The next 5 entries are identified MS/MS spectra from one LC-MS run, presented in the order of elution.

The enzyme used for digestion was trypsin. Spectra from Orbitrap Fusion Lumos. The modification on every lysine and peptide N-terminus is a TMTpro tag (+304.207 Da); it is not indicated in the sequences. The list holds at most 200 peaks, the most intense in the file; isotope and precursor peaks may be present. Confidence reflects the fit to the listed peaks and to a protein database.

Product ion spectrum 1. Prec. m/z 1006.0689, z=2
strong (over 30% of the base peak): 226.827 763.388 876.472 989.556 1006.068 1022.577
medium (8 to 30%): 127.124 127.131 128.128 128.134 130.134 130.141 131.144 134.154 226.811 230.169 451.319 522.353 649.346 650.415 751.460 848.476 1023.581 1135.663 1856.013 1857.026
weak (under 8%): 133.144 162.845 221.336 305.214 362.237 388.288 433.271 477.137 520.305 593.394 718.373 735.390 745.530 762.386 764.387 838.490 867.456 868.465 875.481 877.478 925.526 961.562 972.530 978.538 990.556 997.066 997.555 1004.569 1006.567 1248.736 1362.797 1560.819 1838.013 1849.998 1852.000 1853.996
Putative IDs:
1. GASQ[Deamidated]NIIPSSTGAAK (confident, 98%)
Bonds covered: 14 of 14 | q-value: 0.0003
Interpreted peaks: {"127.12": "reporter ion", "127.13": "reporter ion", "128.13": "reporter ion", "128.13": "reporter ion", "130.13": "reporter ion", "130.14": "reporter ion", "131.14": "reporter ion", "133.14": "reporter ion", "134.15": "reporter ion", "305.21": "tag ion", "362.24": "b1+", "433.27": "b2+", "451.32": "y1+", "520.31": "b3+", "522.35": "y2+", "593.39": "y3+", "649.35": "b4+", "650.42": "y4+", "735.39": "a5+", "751.46": "y5+", "763.39": "b5+", "764.39": "b5+ 13C", "838.49": "y6+", "848.48": "a6+", "876.47": "b6+", "877.48": "b6+ 13C", "925.53": "y7+", "961.56": "a7+", "972.53": "b7-NH3+", "989.56": "b7+", "990.56": "b7+ 13C", "997.07": "prec-H2O++", "997.56": "prec-NH3++", "1006.07": "prec++", "1006.57": "prec++ 13C", "1022.58": "y8+", "1023.58": "y8+ 13C", "1135.66": "y9+", "1248.74": "y10+", "1362.80": "y11+", "1560.82": "b14+"}

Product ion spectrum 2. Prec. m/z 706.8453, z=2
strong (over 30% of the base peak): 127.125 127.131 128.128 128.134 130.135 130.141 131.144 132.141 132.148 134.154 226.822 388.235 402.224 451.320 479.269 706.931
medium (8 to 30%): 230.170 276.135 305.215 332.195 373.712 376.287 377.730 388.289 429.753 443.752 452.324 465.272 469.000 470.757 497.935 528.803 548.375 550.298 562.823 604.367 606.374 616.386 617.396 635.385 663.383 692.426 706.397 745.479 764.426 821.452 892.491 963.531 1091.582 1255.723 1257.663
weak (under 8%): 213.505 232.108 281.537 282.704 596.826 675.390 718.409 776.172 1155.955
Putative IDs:
1. NMITGAAQMDG (fairly confident, 90%)
Bonds covered: 7 of 10 | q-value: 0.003 | Source protein: Elongation factor Tu (tuf, Q6MJ00)
Interpreted peaks: {"127.13": "reporter ion", "127.13": "reporter ion", "128.13": "reporter ion", "128.13": "reporter ion", "130.14": "reporter ion", "130.14": "reporter ion", "131.14": "reporter ion", "132.14": "reporter ion", "132.15": "reporter ion", "134.15": "reporter ion", "305.22": "tag ion", "550.30": "b2+", "635.39": "a3+", "663.38": "b3+", "764.43": "b4+", "821.45": "b5+", "892.49": "b6+", "963.53": "b7+", "1091.58": "b8+"}

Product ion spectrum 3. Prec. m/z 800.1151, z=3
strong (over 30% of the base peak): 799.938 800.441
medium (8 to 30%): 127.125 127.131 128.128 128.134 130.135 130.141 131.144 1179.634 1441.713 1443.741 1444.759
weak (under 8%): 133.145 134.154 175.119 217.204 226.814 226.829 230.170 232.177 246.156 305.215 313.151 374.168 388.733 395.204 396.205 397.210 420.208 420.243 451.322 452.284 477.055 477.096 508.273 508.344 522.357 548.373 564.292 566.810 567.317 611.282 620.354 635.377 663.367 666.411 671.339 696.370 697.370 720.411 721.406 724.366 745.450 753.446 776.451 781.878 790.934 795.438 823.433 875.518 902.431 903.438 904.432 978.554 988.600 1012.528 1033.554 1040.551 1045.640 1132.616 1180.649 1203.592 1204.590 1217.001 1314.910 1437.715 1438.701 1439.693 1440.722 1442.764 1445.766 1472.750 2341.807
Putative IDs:
1. VSQ[Deamidated]TPTNVLITGESGTGK (fairly confident, 85%)
Bonds covered: 10 of 17 | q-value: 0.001 | Source protein: Regulator protein pilR (pilR, Q6MMW0)
Interpreted peaks: {"127.13": "reporter ion", "127.13": "reporter ion", "128.13": "reporter ion", "128.13": "reporter ion", "130.14": "reporter ion", "130.14": "reporter ion", "131.14": "reporter ion", "133.15": "reporter ion", "134.15": "reporter ion", "305.22": "tag ion", "451.32": "y1+", "508.34": "y2+", "620.35": "b3+", "666.41": "y4+", "721.41": "b4+", "753.45": "y5+", "790.93": "y13++", "1033.55": "b7+", "1040.55": "y8+", "1132.62": "b8+"}

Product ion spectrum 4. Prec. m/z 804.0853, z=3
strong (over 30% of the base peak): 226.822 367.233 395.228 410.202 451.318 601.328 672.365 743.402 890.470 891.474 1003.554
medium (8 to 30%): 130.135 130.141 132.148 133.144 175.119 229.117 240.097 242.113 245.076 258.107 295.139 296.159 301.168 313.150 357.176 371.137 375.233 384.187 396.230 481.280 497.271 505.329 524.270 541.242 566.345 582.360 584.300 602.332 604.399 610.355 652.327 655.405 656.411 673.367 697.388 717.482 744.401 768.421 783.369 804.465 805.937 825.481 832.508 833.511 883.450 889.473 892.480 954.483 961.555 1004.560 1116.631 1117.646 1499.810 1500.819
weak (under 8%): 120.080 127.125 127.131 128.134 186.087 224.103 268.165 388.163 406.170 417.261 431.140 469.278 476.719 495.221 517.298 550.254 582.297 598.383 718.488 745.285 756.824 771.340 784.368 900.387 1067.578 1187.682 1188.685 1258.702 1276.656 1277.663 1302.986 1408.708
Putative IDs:
1. TVVLDEADEMLSM[Oxidation]GFK as its M+1 isotope (fairly confident, 85%)
Bonds covered: 10 of 15 | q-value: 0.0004 | Source protein: ATP-dependent RNA helicase (deaD, Q6MN50)
Interpreted peaks: {"120.08": "imm(F)", "127.13": "reporter ion", "127.13": "reporter ion", "128.13": "reporter ion", "130.14": "reporter ion", "130.14": "reporter ion", "132.15": "reporter ion", "133.14": "reporter ion", "451.32": "y1+", "505.33": "b2+", "598.38": "y2+", "604.40": "b3+", "655.41": "y3+", "656.41": "y3+ 13C", "717.48": "b4+", "718.49": "b4+ 13C", "825.48": "y5-CH4SO+", "832.51": "b5+", "833.51": "b5+ 13C", "889.47": "y5+", "890.47": "y5+ 13C", "891.47": "y5+ 13C2", "892.48": "y5+ 13C3", "961.56": "b6+", "1276.66": "b9+", "1277.66": "b9+ 13C"}

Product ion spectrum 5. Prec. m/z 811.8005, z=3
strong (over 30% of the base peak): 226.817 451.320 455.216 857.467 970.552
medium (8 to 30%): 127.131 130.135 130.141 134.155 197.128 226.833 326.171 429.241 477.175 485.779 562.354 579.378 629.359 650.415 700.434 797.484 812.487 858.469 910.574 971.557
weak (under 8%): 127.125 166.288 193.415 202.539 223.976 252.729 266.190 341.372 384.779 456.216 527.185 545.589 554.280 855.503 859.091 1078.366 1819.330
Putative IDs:
1. GD[Dehydrated]LGVEIPVEEVIFAQK (fairly confident, 85%)
Bonds covered: 8 of 16 | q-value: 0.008
Interpreted peaks: {"127.13": "reporter ion", "127.13": "reporter ion", "130.14": "reporter ion", "130.14": "reporter ion", "134.16": "reporter ion", "197.13": "int. PV", "326.17": "int. PVE", "451.32": "y1+", "455.22": "int. PVEE", "456.22": "int. PVEE 13C", "554.28": "int. PVEEV", "562.35": "y2-NH3+", "579.38": "y2+", "629.36": "b4+", "650.42": "y3+", "797.48": "y4+", "857.47": "b6+", "858.47": "b6+ 13C", "910.57": "y5+", "970.55": "b7+", "971.56": "b7+ 13C"}